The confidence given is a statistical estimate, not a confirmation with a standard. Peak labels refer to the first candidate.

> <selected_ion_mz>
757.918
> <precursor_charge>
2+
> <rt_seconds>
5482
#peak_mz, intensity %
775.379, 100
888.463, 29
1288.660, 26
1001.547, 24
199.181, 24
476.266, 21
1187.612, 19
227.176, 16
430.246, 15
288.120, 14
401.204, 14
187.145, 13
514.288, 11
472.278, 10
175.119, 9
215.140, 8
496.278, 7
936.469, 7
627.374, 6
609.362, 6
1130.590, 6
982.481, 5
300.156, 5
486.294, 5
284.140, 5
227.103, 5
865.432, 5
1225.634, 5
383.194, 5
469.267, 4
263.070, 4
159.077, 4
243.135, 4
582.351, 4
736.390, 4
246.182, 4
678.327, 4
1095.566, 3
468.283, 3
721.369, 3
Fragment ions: 175.119 [y1 +R] | 476.266 [y4 +GMI] | 678.327 [y6 +SD] | 775.379 [y7 +P] | 888.463 [y8 +L] | 1001.547 [y9 +L] | 1130.590 [y10 +E] | 1187.612 [y11 +G] | 1288.660 [y12 +T] | 227.176 [b2 +LL] | 514.288 [b5 +TGE] | 627.374 [b6 +L] | 496.278 [b5-H2O] | 609.362 [b6-H2O] | 199.181 [a2] | 486.294 [a5] | 159.077 [int TG] | 187.145 [int LT-CO] | 215.140 [int LT] | 243.135 [int EL] | 288.120 [int TGE] | 300.156 [int GEL] | 401.204 [int LTGE]
Likeliest peptide: LLTGELLPSDGMIR
Confidence in the match: secure
Runners-up: none found
Modifications: none | Molecular formula: C66H115N17O21S | Intensity explained: 80% | Organism: Danio rerio | Precursor neutral mass: 1513.821 Da | Stretches of unproven order: S9-D10, G11-I13

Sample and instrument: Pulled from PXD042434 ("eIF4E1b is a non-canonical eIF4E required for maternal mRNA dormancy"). The biological material was derived from Danio rerio. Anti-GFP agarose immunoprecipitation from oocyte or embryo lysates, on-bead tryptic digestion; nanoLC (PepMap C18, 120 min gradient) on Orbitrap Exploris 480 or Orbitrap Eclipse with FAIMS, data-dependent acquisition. The protease used was trypsin. The data were collected using HCD fragmentation.